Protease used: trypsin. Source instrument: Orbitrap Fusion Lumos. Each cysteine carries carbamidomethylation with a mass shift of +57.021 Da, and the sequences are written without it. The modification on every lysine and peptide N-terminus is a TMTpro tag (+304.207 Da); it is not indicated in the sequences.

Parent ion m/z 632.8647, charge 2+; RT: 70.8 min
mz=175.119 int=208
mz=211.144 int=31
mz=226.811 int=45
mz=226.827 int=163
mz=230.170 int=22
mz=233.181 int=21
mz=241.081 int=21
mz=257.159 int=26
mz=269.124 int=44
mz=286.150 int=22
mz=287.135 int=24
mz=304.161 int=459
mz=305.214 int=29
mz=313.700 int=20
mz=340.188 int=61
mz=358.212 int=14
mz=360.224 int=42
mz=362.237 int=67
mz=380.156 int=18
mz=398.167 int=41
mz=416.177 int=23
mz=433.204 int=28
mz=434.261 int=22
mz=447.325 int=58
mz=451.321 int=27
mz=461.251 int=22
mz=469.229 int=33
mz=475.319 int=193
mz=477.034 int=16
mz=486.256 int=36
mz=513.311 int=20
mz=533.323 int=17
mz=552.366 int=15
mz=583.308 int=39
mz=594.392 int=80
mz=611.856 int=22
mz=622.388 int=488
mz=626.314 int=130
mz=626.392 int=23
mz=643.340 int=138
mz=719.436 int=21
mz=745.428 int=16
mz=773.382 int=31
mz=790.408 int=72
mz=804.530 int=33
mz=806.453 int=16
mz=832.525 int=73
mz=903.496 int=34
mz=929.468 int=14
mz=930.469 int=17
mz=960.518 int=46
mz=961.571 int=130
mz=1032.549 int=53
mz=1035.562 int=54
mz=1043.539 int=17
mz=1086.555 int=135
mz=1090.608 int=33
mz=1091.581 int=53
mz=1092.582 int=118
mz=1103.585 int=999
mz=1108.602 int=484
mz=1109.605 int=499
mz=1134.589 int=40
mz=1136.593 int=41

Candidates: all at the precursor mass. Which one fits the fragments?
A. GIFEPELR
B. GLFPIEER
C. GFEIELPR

Option B: GLFPIEER. Tally of matched b and y ions: 8 for A, 13 for B and 4 for C.

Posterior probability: 99%
Matched peaks:
m/z 175.119: y1
m/z 286.150: y2-H2O
m/z 287.135: y2-NH3
m/z 304.161: y2
m/z 305.214: intact tag
m/z 340.188: PIE internal
m/z 358.212: LFP internal
m/z 362.237: b1
m/z 416.177: y3-NH3
m/z 433.204: y3
m/z 447.325: a2
m/z 469.229: PIEE internal
m/z 475.319: b2
m/z 594.392: a3
m/z 622.388: b3
m/z 626.314: y5-NH3
m/z 643.340: y5
m/z 719.436: b4
m/z 773.382: y6-NH3
m/z 790.408: y6
m/z 804.530: a5
m/z 832.525: b5
m/z 903.496: y7
m/z 961.571: b6
m/z 1090.608: b7